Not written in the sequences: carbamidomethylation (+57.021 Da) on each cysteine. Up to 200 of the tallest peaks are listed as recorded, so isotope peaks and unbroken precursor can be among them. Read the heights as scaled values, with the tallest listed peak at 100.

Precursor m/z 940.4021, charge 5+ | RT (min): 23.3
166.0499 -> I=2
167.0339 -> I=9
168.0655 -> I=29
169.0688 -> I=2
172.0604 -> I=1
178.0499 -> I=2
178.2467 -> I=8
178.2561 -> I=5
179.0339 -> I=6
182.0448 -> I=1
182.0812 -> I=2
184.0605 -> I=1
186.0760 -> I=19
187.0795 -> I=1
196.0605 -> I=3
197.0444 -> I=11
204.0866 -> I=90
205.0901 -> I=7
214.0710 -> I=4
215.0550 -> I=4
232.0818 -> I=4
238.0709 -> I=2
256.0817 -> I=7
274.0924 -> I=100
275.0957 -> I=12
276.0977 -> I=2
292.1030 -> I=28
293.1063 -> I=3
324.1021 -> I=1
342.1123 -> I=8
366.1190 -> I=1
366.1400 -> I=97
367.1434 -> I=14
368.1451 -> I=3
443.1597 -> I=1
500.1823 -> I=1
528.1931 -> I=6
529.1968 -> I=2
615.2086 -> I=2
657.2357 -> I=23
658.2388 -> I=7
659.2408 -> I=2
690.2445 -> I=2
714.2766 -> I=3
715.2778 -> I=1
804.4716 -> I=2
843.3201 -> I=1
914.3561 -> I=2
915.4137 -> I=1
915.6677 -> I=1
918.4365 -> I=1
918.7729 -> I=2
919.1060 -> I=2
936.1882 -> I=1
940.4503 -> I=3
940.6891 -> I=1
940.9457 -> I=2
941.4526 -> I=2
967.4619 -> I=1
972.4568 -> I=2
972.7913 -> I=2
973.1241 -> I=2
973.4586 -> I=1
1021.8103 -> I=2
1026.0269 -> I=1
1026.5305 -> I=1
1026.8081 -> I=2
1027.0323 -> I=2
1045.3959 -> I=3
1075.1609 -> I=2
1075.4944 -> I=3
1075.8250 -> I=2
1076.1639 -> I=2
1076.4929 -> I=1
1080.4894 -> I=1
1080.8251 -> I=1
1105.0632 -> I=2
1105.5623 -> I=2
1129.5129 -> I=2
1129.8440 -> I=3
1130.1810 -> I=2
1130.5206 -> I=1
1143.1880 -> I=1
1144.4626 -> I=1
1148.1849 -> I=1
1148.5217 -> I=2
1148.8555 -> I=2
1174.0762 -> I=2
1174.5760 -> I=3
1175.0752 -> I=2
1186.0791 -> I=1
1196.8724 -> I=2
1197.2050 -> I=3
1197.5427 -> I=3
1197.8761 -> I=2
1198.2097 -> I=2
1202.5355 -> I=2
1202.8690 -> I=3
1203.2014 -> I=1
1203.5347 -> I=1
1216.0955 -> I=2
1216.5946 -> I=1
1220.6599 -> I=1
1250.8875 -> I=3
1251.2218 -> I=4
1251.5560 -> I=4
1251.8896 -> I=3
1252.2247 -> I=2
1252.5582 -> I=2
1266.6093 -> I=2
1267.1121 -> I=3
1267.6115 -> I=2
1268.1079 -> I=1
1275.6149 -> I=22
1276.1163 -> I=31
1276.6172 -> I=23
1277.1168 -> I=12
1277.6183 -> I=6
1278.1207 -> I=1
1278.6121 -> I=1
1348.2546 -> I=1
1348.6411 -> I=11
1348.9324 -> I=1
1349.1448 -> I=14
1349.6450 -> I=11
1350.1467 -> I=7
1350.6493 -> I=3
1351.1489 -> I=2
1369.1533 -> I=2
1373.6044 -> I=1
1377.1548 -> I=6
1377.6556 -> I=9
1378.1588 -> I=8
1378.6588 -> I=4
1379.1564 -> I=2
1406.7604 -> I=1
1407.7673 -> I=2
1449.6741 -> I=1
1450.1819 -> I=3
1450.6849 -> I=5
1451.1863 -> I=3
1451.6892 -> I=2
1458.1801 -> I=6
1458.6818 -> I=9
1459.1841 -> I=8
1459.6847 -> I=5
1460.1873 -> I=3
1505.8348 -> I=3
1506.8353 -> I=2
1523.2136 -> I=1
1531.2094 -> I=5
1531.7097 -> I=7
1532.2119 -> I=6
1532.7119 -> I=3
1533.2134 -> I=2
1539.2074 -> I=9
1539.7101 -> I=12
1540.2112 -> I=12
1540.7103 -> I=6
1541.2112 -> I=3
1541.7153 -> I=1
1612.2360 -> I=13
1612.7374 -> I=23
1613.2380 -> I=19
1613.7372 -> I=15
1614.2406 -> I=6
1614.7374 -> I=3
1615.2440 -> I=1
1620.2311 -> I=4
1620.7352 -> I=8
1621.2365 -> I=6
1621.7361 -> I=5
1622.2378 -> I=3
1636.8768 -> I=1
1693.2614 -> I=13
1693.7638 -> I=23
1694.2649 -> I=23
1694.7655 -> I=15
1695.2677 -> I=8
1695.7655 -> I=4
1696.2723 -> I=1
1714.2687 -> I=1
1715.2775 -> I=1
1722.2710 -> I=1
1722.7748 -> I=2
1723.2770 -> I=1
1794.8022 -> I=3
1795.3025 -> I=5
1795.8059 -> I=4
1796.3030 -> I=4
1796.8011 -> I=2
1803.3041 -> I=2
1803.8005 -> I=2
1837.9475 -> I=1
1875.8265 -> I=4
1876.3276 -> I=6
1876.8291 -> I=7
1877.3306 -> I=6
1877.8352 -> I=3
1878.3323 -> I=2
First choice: LAGKPTHVN(HexNAc4Hex5Fuc1NeuAc2)VSVVMAEVDGTCY, high
Mods: an N-glycan of composition HexNAc4Hex5Fuc1NeuAc2 on N9
Formula: C191H309N33O98S2
Intensity explained: 62%
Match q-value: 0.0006
Source protein: Isoform 1 of Immunoglobulin heavy constant alpha 1 (IGHA1, P01876-1)
Residues: 332-353
Species: Homo sapiens
Peak identities: 168.0655: oxonium HexNAc-2H2O; 169.0688: oxonium HexNAc-2H2O 13C; 182.0812: y_1; 186.0760: oxonium HexNAc-H2O; 187.0795: oxonium HexNAc-H2O 13C; 204.0866: oxonium HexNAc; 205.0901: oxonium HexNAc 13C; 274.0924: oxonium NeuAc-H2O; 275.0957: oxonium NeuAc-H2O 13C; 276.0977: oxonium NeuAc-H2O 13C2; 292.1030: oxonium NeuAc; 293.1063: oxonium NeuAc 13C; 324.1021: y_2-18; 342.1123: y_2; 366.1400: oxonium HexHexNAc; 367.1434: oxonium HexHexNAc 13C; 368.1451: oxonium HexHexNAc 13C2; 443.1597: y_3; 500.1823: y_4; 528.1931: oxonium Hex2HexNAc; 529.1968: oxonium Hex2HexNAc 13C; 615.2086: y_5; 657.2357: oxonium HexHexNAcNeuAc; 658.2388: oxonium HexHexNAcNeuAc 13C; 659.2408: oxonium HexHexNAcNeuAc 13C2; 714.2766: y_6; 715.2778: y_6 13C; 804.4716: b_8; 843.3201: y_7; 914.3561: y_8; 918.4365: Y2^3+; 918.7729: Y2^3+ 13C; 919.1060: Y2^3+ 13C2; 972.4568: Y3^3+; 972.7913: Y3^3+ 13C; 973.1241: Y3^3+ 13C2; 973.4586: Y3^3+ 13C3; 1045.3959: y_9; 1080.4894: Y5^3+; 1080.8251: Y5^3+ 13C; 1144.4626: y_10; 1174.0762: Y0^2+; 1174.5760: Y0^2+ 13C; 1175.0752: Y0^2+ 13C2; 1275.6149: Y1^2+; 1276.1163: Y1^2+ 13C; 1276.6172: Y1^2+ 13C2; 1277.1168: Y1^2+ 13C3; 1348.6411: Y1+Fuc^2+; 1349.1448: Y1+Fuc^2+ 13C; 1349.6450: Y1+Fuc^2+ 13C2; 1350.1467: Y1+Fuc^2+ 13C3; 1377.1548: Y2^2+; 1377.6556: Y2^2+ 13C; 1378.1588: Y2^2+ 13C2; 1378.6588: Y2^2+ 13C3; 1450.1819: Y2+Fuc^2+; 1450.6849: Y2+Fuc^2+ 13C; 1451.1863: Y2+Fuc^2+ 13C2; 1451.6892: Y2+Fuc^2+ 13C3; 1458.1801: Y3^2+; 1458.6818: Y3^2+ 13C; 1459.1841: Y3^2+ 13C2; 1459.6847: Y3^2+ 13C3; 1539.2074: Y4^2+; 1539.7101: Y4^2+ 13C; 1540.2112: Y4^2+ 13C2; 1540.7103: Y4^2+ 13C3; 1620.2311: Y5^2+; 1620.7352: Y5^2+ 13C; 1621.2365: Y5^2+ 13C2; 1621.7361: Y5^2+ 13C3

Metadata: The sample material stems from Homo sapiens. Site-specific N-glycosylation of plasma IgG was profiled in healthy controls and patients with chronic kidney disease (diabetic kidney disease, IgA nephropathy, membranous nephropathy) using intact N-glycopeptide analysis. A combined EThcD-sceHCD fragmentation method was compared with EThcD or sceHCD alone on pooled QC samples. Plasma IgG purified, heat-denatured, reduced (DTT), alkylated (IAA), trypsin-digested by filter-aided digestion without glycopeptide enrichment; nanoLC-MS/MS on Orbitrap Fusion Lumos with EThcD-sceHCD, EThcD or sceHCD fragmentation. The digest was prepared with trypsin. Spectra from Orbitrap Fusion Lumos, fragmentation method HCD.